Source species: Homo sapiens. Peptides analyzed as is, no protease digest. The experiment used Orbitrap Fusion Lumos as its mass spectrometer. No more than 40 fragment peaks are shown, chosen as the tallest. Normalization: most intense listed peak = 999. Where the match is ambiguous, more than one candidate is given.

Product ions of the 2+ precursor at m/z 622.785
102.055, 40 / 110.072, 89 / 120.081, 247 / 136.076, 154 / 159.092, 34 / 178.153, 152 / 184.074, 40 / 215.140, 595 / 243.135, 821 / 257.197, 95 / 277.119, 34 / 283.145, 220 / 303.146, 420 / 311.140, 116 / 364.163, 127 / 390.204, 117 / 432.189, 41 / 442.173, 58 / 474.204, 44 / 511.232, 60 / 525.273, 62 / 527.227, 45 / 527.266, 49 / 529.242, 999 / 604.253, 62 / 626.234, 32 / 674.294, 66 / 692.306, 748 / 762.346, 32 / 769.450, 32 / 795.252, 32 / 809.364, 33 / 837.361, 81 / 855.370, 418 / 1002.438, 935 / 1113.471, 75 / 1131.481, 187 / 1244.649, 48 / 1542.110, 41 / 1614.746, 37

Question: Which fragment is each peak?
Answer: 303.146 y2 +HF, 432.189 y3 +E, 529.242 y4 +P, 692.306 y5 +Y, 855.370 y6 +Y, 1002.438 y7 +F, 1131.481 y8 +E, 243.135 b2 +LE, 390.204 b3 +F, 511.232 y4-H2O, 674.294 y5-H2O, 837.361 y6-H2O, 1113.471 y8-H2O, 215.140 a2, 277.119 int(EF), 283.145 int(FY-CO), 311.140 int(FY), 364.163 int(PEH), 474.204 int(FYY), 527.227 int(YPEH), 102.055 immonium E, 110.072 immonium H, 120.081 immonium F, 136.076 immonium Y

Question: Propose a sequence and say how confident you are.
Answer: LEFYYPEHF [99%]

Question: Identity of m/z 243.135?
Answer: The peak at m/z 243.135 belongs to b2, i.e. the first 2 residues (LE), charge 1+.

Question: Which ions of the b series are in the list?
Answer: b2 and b3.

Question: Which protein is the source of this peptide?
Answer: Caspase recruitment domain-containing protein 10 (CARD10, Q9BWT7), residues 100 to 108.

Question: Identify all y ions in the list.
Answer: y2, y3, y4, y5, y6, y7 and y8.